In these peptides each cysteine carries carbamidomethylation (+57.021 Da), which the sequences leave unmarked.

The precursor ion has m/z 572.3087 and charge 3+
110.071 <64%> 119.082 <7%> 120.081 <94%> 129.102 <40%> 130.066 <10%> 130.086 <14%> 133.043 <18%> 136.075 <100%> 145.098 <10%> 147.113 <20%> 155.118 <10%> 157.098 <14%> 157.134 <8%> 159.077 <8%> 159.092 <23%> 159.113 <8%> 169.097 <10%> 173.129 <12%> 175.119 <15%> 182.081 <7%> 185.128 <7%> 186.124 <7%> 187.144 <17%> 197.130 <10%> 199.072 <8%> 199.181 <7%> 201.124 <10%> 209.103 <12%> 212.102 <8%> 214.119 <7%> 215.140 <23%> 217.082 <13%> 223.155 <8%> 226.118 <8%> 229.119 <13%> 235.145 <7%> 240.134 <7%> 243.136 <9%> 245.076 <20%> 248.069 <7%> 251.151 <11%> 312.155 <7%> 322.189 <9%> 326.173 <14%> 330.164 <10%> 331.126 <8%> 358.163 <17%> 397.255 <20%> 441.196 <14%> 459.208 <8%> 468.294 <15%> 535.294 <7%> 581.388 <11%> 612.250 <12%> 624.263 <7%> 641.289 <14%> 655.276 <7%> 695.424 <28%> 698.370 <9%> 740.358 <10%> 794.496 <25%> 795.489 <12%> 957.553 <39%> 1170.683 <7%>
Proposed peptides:
- VGTASENVYVNIAHLK	99%
Molecular formula: C76H123N21O24
Precursor mass error: -0.4 ppm
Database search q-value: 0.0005
What each peak is:
110.071: imm H
129.102: a2
130.086: y1-NH3
136.075: imm Y
147.113: y1
157.098: b2
157.134: internal-IA-CO
159.077: internal-GT
185.128: internal-IA
186.124: internal-NV-CO
199.072: internal-SE-H2O
209.103: internal-AH
214.119: internal-NV
217.082: internal-SE
223.155: internal-HL-CO
240.134: b3-H2O
251.151: internal-HL
322.189: internal-IAH
331.126: internal-SEN
397.255: y3
468.294: y4
581.388: y5
641.289: b7-H2O
695.424: y6
740.358: b8-H2O
794.496: y7
957.553: y8
1170.683: y10

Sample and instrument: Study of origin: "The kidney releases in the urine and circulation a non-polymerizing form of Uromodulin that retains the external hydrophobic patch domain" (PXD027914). Material from Homo sapiens was analysed. Sample conditions: material: urine; method: Orbitrap Exploris 480, FAIMS 3 compensation voltages, 180 min gradient. The digest was prepared with trypsin. The fragments were produced by HCD.